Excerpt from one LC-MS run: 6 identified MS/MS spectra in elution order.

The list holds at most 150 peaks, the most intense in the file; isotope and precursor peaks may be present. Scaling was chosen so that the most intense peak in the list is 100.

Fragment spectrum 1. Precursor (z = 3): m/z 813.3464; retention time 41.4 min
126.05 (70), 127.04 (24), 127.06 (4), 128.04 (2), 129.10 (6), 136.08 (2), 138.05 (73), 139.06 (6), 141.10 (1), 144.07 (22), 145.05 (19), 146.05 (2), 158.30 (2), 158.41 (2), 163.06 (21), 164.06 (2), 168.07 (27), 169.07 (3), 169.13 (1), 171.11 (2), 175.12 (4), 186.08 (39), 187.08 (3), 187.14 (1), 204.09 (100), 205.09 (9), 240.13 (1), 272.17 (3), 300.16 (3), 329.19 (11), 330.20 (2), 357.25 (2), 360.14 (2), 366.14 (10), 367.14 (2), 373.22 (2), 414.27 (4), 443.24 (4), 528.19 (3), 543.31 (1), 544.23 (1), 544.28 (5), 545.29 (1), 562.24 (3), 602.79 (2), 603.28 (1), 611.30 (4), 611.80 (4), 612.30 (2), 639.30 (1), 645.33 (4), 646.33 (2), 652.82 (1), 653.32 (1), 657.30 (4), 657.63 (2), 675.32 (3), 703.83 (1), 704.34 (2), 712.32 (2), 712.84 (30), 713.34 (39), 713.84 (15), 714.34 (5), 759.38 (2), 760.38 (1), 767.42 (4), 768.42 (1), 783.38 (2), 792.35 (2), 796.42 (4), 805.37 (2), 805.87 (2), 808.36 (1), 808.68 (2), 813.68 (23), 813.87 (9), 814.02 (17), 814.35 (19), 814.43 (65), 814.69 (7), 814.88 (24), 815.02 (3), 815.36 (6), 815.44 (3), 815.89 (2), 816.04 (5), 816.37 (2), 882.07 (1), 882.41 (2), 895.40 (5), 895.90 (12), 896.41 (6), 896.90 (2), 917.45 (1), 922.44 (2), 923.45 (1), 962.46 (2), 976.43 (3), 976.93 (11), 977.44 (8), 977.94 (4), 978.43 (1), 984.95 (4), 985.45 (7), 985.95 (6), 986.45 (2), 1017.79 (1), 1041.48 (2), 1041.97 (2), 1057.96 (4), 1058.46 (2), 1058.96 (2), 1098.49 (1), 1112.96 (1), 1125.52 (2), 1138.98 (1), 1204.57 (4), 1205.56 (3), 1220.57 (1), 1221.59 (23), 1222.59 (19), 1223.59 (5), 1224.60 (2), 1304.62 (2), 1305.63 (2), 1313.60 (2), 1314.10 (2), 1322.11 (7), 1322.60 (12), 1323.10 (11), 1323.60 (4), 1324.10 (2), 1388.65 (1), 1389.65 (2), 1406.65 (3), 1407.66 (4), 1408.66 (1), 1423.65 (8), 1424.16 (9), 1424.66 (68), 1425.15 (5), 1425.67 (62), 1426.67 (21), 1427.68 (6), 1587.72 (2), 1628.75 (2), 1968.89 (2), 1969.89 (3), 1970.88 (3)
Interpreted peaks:
175.12  y(1) +R
329.19  y(3) +PG
443.24  y(4) +N
544.28  y(5) +T
645.33  y(6) +T
759.38  y(7) +N
922.44  y(8) +Y
171.11  b(2) +LG
300.16  b(3) +E
138.05  HexNAc fragment
144.07  HexNAc fragment
168.07  HexNAc-2H2O
186.08  HexNAc-H2O
204.09  HexNAc
366.14  HexHexNAc
528.19  Hex2HexNAc
611.30  Y0(2+)
712.84  Y1(2+)
895.40  Y3(2+)
976.43  Y4(2+)
1221.59  Y0
1424.66  Y1
136.08  imm Y
139.06  HexNAc fragment+i
169.07  HexNAc-2H2O+i
187.08  HexNAc-H2O+i
205.09  HexNAc+i
330.20  y(3)+i
367.14  HexHexNAc+i
545.29  y(5)+i
611.80  Y0(2+)+i
612.30  Y0(2+)+2i
646.33  y(6)+i
713.34  Y1(2+)+i
713.84  Y1(2+)+2i
714.34  Y1(2+)+3i
760.38  y(7)+i
923.45  y(8)+i
1222.59  Y0+i
1223.59  Y0+2i
1224.60  Y0+3i
1425.67  Y1+i
1426.67  Y1+2i
1427.68  Y1+3i
Candidate: LGEYN[Glycan:HexNAc2Hex5]TTNPGR
Match probability: 0.90
PTMs: an N-glycan of composition HexNAc2Hex5 on N5 | Formula: C97H156N18O54 | Matched intensity: 53% | Measured neutral mass: 2437.017 Da

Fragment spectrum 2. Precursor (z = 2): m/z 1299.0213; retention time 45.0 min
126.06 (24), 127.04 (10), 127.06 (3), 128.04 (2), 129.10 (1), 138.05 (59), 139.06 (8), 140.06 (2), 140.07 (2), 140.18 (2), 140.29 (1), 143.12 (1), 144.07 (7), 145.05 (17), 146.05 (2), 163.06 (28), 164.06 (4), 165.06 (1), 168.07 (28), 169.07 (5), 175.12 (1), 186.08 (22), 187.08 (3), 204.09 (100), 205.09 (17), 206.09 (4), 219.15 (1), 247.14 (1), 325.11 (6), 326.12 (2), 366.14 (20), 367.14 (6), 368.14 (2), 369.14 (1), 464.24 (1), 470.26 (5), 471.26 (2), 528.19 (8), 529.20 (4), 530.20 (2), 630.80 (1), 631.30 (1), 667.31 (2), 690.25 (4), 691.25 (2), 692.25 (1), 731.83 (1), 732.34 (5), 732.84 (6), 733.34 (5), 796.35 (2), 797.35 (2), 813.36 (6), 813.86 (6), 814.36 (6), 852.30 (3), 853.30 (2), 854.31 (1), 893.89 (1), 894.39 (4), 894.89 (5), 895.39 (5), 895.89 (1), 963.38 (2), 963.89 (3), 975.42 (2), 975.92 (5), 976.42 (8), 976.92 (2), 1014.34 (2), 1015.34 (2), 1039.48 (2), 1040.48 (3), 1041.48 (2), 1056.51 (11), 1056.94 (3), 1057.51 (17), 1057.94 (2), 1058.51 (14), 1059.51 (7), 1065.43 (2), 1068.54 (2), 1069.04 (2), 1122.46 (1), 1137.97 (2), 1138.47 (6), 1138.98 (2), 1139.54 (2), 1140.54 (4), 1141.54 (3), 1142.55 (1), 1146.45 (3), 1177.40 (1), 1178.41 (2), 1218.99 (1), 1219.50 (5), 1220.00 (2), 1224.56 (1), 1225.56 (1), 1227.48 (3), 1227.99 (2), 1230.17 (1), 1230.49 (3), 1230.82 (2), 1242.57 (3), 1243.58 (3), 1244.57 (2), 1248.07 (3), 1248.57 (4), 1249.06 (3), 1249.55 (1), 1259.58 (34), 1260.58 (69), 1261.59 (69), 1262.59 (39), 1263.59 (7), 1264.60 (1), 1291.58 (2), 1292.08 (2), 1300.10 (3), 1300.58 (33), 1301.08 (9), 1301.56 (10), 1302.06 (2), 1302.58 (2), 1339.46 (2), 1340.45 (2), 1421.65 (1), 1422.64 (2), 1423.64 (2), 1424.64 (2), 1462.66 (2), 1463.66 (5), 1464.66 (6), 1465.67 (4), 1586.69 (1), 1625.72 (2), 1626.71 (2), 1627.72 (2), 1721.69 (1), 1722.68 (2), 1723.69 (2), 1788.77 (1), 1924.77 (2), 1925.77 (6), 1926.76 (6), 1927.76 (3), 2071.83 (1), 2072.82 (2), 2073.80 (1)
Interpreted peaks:
247.14  b(2) +VF
667.31  b(5) +EQY
796.35  b(6) +E
129.10  y(1)-H2O
219.15  a(2)
138.05  HexNAc fragment
144.07  HexNAc fragment
168.07  HexNAc-2H2O
186.08  HexNAc-H2O
204.09  HexNAc
366.14  HexHexNAc
528.19  Hex2HexNAc
731.83  Y2(2+)
893.89  Y4(2+)
1056.51  Y0
1259.58  Y1
1462.66  Y2
139.06  HexNAc fragment+i
140.06  HexNAc fragment+2i
169.07  HexNAc-2H2O+i
187.08  HexNAc-H2O+i
205.09  HexNAc+i
206.09  HexNAc+2i
367.14  HexHexNAc+i
368.14  HexHexNAc+2i
369.14  HexHexNAc+3i
529.20  Hex2HexNAc+i
530.20  Hex2HexNAc+2i
797.35  b(6)+i
Candidate: VFEQYEN[Glycan:HexNAc2Hex7]K
Match probability: 0.90
PTMs: an N-glycan of composition HexNAc2Hex7 on N7 | Formula: C106H165N13O61 | Matched intensity: 36% | Measured neutral mass: 2596.028 Da

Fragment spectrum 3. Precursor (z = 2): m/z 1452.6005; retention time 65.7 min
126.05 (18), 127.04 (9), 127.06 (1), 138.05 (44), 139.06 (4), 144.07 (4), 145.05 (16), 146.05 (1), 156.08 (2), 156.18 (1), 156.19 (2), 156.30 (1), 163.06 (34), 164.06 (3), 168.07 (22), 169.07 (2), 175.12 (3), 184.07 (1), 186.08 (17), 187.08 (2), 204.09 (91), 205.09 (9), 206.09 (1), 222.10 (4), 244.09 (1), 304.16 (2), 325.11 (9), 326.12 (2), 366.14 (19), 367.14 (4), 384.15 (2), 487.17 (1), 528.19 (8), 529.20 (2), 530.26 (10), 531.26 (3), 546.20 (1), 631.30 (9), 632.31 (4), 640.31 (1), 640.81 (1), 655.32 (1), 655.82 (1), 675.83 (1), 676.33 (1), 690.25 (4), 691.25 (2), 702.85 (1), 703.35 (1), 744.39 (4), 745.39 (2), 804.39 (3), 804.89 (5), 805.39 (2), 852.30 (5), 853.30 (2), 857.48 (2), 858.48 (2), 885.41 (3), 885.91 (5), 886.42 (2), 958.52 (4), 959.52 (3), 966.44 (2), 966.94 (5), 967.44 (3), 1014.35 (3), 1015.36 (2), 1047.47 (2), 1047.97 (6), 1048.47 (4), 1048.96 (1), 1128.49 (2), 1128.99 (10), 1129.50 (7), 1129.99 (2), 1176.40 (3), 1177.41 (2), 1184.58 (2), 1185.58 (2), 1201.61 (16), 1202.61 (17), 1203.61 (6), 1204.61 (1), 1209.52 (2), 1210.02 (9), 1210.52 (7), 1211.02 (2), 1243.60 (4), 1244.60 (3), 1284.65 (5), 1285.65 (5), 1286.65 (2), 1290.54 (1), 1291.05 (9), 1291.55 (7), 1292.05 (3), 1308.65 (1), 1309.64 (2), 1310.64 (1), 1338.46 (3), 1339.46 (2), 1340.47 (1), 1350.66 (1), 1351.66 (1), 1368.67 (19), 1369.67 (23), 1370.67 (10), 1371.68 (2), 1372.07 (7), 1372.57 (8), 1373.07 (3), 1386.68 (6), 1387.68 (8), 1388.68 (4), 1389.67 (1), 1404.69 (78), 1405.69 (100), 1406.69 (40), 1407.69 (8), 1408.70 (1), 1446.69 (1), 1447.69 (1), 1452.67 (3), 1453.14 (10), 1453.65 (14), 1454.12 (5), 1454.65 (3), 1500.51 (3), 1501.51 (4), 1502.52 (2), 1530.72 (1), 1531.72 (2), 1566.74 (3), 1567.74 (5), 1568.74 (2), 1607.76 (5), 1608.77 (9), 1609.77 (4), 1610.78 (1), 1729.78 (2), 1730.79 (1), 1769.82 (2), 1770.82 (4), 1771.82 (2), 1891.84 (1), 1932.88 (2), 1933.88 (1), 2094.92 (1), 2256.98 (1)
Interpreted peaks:
175.12  y(1) +R
304.16  y(2) +E
530.26  y(4) +PE
631.30  y(5) +T
744.39  y(6) +L
857.48  y(7) +L
958.52  y(8) +T
244.09  b(2) +NE
138.05  HexNAc fragment
144.07  HexNAc fragment
168.07  HexNAc-2H2O
186.08  HexNAc-H2O
204.09  HexNAc
366.14  HexHexNAc
528.19  Hex2HexNAc
804.39  Y2(2+)
885.41  Y3(2+)
966.44  Y4(2+)
1047.47  Y5(2+)
1201.61  Y0
1404.69  Y1
1607.76  Y2
1769.82  Y3
139.06  HexNAc fragment+i
169.07  HexNAc-2H2O+i
187.08  HexNAc-H2O+i
205.09  HexNAc+i
206.09  HexNAc+2i
367.14  HexHexNAc+i
529.20  Hex2HexNAc+i
531.26  y(4)+i
632.31  y(5)+i
745.39  y(6)+i
804.89  Y2(2+)+i
805.39  Y2(2+)+2i
858.48  y(7)+i
885.91  Y3(2+)+i
886.42  Y3(2+)+2i
959.52  y(8)+i
966.94  Y4(2+)+i
967.44  Y4(2+)+2i
1202.61  Y0+i
1203.61  Y0+2i
1204.61  Y0+3i
1405.69  Y1+i
1406.69  Y1+2i
1407.69  Y1+3i
1608.77  Y2+i
1609.77  Y2+2i
1610.78  Y2+3i
1770.82  Y3+i
1771.82  Y3+2i
Candidate: N[Glycan:HexNAc2Hex8]ETLLTPEER
Match probability: 0.90
PTMs: an N-glycan of composition HexNAc2Hex8 on N1 | Formula: C114H190N16O70 | Matched intensity: 59% | Measured neutral mass: 2903.186 Da

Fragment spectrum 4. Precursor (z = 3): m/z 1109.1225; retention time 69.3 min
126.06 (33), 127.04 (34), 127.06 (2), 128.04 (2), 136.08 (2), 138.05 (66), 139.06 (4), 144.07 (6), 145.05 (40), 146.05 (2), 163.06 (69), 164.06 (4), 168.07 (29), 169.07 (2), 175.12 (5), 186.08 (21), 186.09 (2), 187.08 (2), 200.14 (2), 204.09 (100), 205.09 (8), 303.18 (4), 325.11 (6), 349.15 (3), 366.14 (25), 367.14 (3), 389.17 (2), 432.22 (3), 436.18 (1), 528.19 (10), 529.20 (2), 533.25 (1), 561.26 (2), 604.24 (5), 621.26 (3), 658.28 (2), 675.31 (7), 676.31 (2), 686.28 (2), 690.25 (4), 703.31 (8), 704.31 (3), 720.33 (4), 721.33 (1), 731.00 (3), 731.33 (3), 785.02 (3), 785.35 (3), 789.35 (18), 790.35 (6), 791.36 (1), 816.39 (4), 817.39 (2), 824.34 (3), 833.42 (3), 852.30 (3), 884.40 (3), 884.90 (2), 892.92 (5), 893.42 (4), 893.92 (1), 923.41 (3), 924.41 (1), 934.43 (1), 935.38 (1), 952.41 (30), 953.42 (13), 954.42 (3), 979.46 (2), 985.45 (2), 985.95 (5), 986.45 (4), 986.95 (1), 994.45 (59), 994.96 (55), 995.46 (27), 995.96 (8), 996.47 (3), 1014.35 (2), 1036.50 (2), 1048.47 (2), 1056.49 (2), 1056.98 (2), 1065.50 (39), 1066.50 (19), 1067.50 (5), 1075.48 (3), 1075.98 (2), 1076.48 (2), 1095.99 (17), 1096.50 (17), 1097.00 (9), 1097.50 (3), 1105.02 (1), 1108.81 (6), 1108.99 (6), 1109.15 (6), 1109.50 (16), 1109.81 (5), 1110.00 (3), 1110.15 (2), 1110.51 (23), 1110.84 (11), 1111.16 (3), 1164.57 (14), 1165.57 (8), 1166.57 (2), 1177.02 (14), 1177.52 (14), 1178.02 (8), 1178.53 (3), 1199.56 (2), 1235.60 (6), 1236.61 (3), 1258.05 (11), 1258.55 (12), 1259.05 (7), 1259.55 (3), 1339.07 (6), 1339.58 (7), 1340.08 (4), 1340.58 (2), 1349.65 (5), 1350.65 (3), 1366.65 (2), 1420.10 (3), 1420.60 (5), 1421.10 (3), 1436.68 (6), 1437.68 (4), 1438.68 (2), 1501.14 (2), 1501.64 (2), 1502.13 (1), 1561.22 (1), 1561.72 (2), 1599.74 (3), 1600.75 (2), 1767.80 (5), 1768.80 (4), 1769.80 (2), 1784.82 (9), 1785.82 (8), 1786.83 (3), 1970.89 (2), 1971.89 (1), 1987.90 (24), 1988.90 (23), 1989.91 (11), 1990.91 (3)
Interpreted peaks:
175.12  y(1) +R
303.18  y(2) +Q
432.22  y(3) +E
561.26  y(4) +E
675.31  y(5) +N
789.35  y(6) +N
952.41  y(7) +Y
1065.50  y(8) +L
533.25  y(8)(2+)
1164.57  y(9) +V
1235.60  y(10) +A
1349.65  y(11) +N
1436.68  y(12) +S
1599.74  y(13) +Y
186.09  b(2) +AN
349.15  b(3) +Y
436.18  b(4) +S
621.26  b(6) +NA
720.33  b(7) +V
833.42  b(8) +L
996.47  b(9) +Y
658.28  y(5)-NH3
935.38  y(7)-NH3
1048.47  y(8)-NH3
604.24  b(6)-NH3
703.31  b(7)-NH3
816.39  b(8)-NH3
979.46  b(9)-NH3
138.05  HexNAc fragment
144.07  HexNAc fragment
168.07  HexNAc-2H2O
186.08  HexNAc-H2O
204.09  HexNAc
366.14  HexHexNAc
528.19  Hex2HexNAc
731.00  Y2(3+)
785.02  Y3(3+)
892.92  Y0(2+)
994.45  Y1(2+)
1095.99  Y2(2+)
1177.02  Y3(2+)
1258.05  Y4(2+)
1339.07  Y5(2+)
1784.82  Y0
1987.90  Y1
136.08  imm Y
139.06  HexNAc fragment+i
169.07  HexNAc-2H2O+i
187.08  HexNAc-H2O+i
205.09  HexNAc+i
367.14  HexHexNAc+i
529.20  Hex2HexNAc+i
676.31  y(5)+i
704.31  b(7)-NH3+i
721.33  b(7)+i
731.33  Y2(3+)+i
785.35  Y3(3+)+i
790.35  y(6)+i
791.36  y(6)+2i
817.39  b(8)-NH3+i
893.42  Y0(2+)+i
893.92  Y0(2+)+2i
953.42  y(7)+i
954.42  y(7)+2i
994.96  Y1(2+)+i
995.46  Y1(2+)+2i
995.96  Y1(2+)+3i
1066.50  y(8)+i
1067.50  y(8)+2i
1096.50  Y2(2+)+i
1097.00  Y2(2+)+2i
1097.50  Y2(2+)+3i
1165.57  y(9)+i
1166.57  y(9)+2i
1177.52  Y3(2+)+i
1178.02  Y3(2+)+2i
1178.53  Y3(2+)+3i
1236.61  y(10)+i
1258.55  Y4(2+)+i
1259.05  Y4(2+)+2i
1259.55  Y4(2+)+3i
1339.58  Y5(2+)+i
1340.08  Y5(2+)+2i
1340.58  Y5(2+)+3i
1350.65  y(11)+i
1437.68  y(12)+i
1438.68  y(12)+2i
1600.75  y(13)+i
1785.82  Y0+i
1786.83  Y0+2i
1988.90  Y1+i
1989.91  Y1+2i
1990.91  Y1+3i
Candidate: AN[Glycan:HexNAc2Hex7]YSNAVLYNNEEQR
Match probability: 0.90
PTMs: an N-glycan of composition HexNAc2Hex7 on N2 | Formula: C133H209N25O73 | Matched intensity: 72% | Measured neutral mass: 3324.346 Da

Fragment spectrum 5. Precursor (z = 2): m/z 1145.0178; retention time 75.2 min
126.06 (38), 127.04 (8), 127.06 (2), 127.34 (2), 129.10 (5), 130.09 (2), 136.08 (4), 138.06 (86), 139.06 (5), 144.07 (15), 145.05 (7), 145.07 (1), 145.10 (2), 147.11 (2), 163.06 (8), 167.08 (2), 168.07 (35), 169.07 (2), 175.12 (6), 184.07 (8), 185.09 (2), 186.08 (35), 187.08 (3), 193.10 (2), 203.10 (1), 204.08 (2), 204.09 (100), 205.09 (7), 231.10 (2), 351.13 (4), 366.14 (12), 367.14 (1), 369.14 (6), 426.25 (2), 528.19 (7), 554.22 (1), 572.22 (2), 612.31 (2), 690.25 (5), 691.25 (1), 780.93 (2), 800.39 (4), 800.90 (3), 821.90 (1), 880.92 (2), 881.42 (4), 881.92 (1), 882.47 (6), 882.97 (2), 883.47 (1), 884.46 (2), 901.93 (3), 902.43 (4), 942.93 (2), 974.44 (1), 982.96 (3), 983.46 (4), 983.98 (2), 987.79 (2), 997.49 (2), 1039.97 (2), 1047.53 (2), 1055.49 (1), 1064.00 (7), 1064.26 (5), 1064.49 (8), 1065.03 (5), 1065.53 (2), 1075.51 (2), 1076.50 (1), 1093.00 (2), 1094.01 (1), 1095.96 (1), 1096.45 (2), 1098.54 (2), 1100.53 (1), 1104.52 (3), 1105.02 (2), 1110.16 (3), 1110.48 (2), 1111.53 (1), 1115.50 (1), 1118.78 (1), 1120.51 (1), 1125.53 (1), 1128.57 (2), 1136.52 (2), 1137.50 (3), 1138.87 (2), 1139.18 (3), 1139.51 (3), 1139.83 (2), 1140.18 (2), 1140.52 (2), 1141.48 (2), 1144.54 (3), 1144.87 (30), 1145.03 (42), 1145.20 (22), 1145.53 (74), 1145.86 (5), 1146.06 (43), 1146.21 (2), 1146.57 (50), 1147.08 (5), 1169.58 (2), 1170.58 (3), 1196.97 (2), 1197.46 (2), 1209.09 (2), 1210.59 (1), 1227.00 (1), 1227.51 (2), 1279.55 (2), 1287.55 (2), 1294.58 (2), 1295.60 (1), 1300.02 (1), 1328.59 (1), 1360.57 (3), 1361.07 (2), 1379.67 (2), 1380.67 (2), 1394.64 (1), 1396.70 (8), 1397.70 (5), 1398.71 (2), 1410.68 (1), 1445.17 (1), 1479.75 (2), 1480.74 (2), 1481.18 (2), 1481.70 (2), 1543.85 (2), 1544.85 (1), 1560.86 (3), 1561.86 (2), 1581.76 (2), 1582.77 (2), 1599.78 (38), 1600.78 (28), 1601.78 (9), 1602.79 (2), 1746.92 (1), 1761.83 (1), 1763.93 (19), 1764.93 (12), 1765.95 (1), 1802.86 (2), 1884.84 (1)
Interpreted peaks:
147.11  y(1) +K
882.47  y(8)
997.49  y(9) +D
1098.54  y(10) +T
1169.58  y(11) +A
1137.50  b(11)
129.10  y(1)-H2O
130.09  y(1)-NH3
138.06  HexNAc fragment
144.07  HexNAc fragment
168.07  HexNAc-2H2O
186.08  HexNAc-H2O
204.09  HexNAc
366.14  HexHexNAc
528.19  Hex2HexNAc
800.39  Y1(2+)
901.93  Y2(2+)
982.96  Y3(2+)
1064.00  Y4(2+)
1396.70  Y0
1599.78  Y1
1802.86  Y2
136.08  imm Y
139.06  HexNAc fragment+i
145.07  HexNAc fragment+i
169.07  HexNAc-2H2O+i
187.08  HexNAc-H2O+i
205.09  HexNAc+i
367.14  HexHexNAc+i
800.90  Y1(2+)+i
883.47  y(8)+i
902.43  Y2(2+)+i
983.46  Y3(2+)+i
1064.49  Y4(2+)+i
1397.70  Y0+i
1398.71  Y0+2i
1600.78  Y1+i
1601.78  Y1+2i
1602.79  Y1+3i
Candidate: IN[Glycan:HexNAc2Hex3]ATDSSGEVYLK
Match probability: 0.90
PTMs: an N-glycan of composition HexNAc2Hex3 on N2 | Formula: C94H153N17O48 | Matched intensity: 46% | Measured neutral mass: 2288.021 Da

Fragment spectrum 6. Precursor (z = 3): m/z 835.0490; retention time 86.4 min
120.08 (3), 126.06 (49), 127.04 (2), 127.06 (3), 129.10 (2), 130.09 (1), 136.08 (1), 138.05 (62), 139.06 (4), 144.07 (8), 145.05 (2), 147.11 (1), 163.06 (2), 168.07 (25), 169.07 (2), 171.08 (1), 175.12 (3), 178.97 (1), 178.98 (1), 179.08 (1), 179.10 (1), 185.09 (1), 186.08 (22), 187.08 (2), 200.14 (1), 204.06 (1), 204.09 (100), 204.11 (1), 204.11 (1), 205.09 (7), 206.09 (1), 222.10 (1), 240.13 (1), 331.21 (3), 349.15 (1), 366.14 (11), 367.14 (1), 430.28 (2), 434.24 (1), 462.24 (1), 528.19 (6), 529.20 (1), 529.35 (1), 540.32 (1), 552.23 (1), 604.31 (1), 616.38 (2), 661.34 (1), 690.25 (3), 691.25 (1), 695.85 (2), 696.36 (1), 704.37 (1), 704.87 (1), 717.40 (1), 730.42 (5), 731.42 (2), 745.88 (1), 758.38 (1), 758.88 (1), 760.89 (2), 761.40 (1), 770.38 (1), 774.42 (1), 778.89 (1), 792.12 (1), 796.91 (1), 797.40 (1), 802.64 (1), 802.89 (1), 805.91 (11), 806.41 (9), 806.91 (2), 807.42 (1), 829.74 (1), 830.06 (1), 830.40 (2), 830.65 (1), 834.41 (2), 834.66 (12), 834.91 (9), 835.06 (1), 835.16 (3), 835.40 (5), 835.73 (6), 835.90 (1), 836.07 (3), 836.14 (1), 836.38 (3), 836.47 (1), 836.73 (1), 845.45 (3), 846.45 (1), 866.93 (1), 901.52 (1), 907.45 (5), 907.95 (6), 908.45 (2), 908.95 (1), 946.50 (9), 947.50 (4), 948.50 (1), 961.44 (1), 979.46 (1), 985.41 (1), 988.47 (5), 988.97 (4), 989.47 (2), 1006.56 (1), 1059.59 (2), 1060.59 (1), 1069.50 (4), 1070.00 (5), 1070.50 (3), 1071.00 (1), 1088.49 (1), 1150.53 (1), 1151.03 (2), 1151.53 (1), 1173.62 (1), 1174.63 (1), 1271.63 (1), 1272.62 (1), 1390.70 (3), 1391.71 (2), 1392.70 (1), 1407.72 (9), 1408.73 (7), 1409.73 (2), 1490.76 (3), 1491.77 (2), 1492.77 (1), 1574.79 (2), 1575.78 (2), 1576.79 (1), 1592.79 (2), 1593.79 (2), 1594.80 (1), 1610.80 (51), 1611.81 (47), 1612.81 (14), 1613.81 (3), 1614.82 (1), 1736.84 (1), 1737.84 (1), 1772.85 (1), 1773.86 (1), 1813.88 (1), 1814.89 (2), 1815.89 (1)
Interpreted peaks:
175.12  y(1) +R
331.21  y(3) +GV
430.28  y(4) +V
616.38  y(6) +SV
730.42  y(7) +N
845.45  y(8) +D
946.50  y(9) +T
1059.59  y(10) +I
462.24  b(4)
434.24  a(4)
138.05  HexNAc fragment
144.07  HexNAc fragment
168.07  HexNAc-2H2O
186.08  HexNAc-H2O
204.09  HexNAc
366.14  HexHexNAc
528.19  Hex2HexNAc
704.37  Y0(2+)
805.91  Y1(2+)
907.45  Y2(2+)
988.47  Y3(2+)
1069.50  Y4(2+)
1150.53  Y5(2+)
1407.72  Y0
1610.80  Y1
1813.88  Y2
120.08  imm F
139.06  HexNAc fragment+i
169.07  HexNAc-2H2O+i
187.08  HexNAc-H2O+i
205.09  HexNAc+i
206.09  HexNAc+2i
367.14  HexHexNAc+i
529.20  Hex2HexNAc+i
704.87  Y0(2+)+i
731.42  y(7)+i
806.41  Y1(2+)+i
806.91  Y1(2+)+2i
807.42  Y1(2+)+3i
846.45  y(8)+i
907.95  Y2(2+)+i
908.45  Y2(2+)+2i
908.95  Y2(2+)+3i
947.50  y(9)+i
948.50  y(9)+2i
988.97  Y3(2+)+i
989.47  Y3(2+)+2i
1060.59  y(10)+i
1070.00  Y4(2+)+i
1070.50  Y4(2+)+2i
1071.00  Y4(2+)+3i
1151.03  Y5(2+)+i
1151.53  Y5(2+)+2i
1408.73  Y0+i
1409.73  Y0+2i
1611.81  Y1+i
1612.81  Y1+2i
1613.81  Y1+3i
1814.89  Y2+i
1815.89  Y2+2i
Candidate: FSN[Glycan:HexNAc3Hex3]ITDNSVVGVR
Match probability: 0.90
PTMs: an N-glycan of composition HexNAc3Hex3 on N3 | Formula: C102H167N21O51 | Matched intensity: 74% | Measured neutral mass: 2502.125 Da

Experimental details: The sample under study is from Bombyx mori. The sample: extract: HILIC glycopeptide enrichment, trypsin in-solution digest. The peptides come from proteins digested with trypsin. Tandem mass spectra were obtained on Q Exactive HF by means of HCD fragmentation.